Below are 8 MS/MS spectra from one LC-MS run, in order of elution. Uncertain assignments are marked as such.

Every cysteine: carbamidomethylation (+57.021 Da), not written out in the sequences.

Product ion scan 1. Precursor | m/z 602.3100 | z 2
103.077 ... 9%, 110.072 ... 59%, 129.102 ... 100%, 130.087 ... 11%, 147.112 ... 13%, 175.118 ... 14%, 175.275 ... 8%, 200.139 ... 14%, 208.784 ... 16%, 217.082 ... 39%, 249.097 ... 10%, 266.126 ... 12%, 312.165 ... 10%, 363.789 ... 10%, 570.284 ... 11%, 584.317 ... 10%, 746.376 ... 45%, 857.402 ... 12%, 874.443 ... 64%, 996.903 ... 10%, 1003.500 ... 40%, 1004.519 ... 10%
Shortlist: unassigned

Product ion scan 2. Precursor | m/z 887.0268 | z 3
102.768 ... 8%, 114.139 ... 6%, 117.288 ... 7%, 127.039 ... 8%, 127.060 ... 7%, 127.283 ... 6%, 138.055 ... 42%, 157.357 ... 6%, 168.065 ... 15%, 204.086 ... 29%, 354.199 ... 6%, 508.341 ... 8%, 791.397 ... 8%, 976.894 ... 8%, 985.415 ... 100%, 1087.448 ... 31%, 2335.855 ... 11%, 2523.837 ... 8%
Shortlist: no confident match

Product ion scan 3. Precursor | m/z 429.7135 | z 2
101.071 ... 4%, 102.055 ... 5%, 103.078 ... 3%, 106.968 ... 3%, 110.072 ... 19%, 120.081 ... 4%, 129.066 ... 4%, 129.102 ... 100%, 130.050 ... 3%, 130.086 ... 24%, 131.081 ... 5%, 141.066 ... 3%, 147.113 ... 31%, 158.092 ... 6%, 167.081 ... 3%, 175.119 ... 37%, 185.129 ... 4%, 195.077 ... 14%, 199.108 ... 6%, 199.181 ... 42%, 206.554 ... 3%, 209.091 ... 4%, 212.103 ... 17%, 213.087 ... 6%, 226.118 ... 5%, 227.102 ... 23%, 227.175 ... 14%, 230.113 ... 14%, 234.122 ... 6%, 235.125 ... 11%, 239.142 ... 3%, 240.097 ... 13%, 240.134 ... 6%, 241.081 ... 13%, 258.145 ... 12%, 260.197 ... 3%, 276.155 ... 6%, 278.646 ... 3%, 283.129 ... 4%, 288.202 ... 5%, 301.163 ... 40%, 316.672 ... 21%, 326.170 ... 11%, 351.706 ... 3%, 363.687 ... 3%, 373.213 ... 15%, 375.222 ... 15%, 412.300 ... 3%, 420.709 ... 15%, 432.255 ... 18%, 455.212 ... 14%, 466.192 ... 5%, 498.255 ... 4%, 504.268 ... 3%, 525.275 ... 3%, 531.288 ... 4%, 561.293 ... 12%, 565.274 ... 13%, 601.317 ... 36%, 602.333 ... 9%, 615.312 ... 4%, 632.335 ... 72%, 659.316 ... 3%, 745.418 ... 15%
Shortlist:
- QEPEVEK: very likely, 95%
What each peak is: 129.102 -> y1-H2O+, 301.163 -> y5++, 601.317 -> y5+, 147.113 -> y1+, 130.086 -> y1-NH3+, 420.709 -> precursor-H2O++, 375.222 -> y3+, 455.212 -> EPEV internal, 230.113 -> a2+, 241.081 -> b2-NH3+, 240.097 -> b2-H2O+, 258.145 -> y2-H2O+, 326.170 -> PEV internal, 276.155 -> y2+, 102.055 -> imm. E, 466.192 -> b4-H2O+, 101.071 -> a1+, 504.268 -> y4+

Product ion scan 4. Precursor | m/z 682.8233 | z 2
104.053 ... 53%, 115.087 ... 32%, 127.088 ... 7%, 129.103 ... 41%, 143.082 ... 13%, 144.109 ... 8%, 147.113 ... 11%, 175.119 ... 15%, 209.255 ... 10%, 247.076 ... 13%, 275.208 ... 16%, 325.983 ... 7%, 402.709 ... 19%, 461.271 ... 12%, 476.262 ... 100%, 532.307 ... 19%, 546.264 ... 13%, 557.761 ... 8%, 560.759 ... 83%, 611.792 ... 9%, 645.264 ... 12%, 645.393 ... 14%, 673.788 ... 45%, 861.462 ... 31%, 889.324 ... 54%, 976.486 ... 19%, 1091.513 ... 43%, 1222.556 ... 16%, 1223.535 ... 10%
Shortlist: unassigned

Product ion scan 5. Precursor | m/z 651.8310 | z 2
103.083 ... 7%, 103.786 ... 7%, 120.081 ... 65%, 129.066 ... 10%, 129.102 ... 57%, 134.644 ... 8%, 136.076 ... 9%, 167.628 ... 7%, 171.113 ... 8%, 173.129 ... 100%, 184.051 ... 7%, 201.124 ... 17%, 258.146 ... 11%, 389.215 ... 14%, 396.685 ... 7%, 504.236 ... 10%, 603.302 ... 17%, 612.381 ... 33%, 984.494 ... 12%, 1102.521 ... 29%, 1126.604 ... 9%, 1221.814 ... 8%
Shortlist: no confident match

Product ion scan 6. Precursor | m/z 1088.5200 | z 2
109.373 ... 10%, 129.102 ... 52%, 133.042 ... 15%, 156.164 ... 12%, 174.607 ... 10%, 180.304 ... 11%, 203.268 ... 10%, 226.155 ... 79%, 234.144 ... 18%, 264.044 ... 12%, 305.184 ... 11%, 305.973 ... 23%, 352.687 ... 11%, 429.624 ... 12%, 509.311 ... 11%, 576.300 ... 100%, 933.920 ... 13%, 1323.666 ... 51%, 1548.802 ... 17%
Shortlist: not identified

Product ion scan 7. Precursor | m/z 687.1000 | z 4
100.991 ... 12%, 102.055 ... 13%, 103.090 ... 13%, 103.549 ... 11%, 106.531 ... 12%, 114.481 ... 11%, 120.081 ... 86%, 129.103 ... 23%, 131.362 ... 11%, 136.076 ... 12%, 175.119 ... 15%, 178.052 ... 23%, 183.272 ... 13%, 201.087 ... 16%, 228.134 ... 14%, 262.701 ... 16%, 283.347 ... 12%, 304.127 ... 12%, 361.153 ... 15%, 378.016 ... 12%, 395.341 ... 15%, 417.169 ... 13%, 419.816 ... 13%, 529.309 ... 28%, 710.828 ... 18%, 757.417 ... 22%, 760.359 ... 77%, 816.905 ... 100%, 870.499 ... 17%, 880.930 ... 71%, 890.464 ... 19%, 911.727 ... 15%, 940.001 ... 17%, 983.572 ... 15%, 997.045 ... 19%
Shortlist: unidentified

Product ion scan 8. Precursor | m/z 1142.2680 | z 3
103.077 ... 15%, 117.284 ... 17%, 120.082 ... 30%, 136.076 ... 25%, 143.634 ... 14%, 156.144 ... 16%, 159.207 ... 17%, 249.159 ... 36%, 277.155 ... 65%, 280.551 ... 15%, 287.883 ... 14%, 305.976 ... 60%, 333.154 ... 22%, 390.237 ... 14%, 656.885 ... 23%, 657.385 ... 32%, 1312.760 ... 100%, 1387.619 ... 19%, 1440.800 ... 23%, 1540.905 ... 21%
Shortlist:
- YLLGNNSSEDSFLFANIVQPLAETGLQLSKR: toss-up, 60%
What each peak is: 1312.760 -> y12+, 277.155 -> b2+, 249.159 -> a2+, 657.385 -> y12++ iso1, 120.082 -> imm. F, 136.076 -> imm. Y, 1440.800 -> y13+, 656.885 -> y12++, 333.154 -> FAN internal, 390.237 -> b3+

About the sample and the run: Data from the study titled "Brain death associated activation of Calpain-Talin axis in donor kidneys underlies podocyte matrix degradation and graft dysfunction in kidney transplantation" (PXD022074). Sample: Homo sapiens. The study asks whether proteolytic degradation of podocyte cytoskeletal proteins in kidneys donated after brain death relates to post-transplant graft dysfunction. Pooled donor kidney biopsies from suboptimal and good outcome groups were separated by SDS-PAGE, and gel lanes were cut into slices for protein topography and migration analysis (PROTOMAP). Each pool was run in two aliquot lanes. Sample details: run type: fraction series; material: kidney cortex biopsy, pooled; fraction: gel slice 09. Enzymatic digestion was performed using trypsin. The peptides were measured on Q Exactive HF.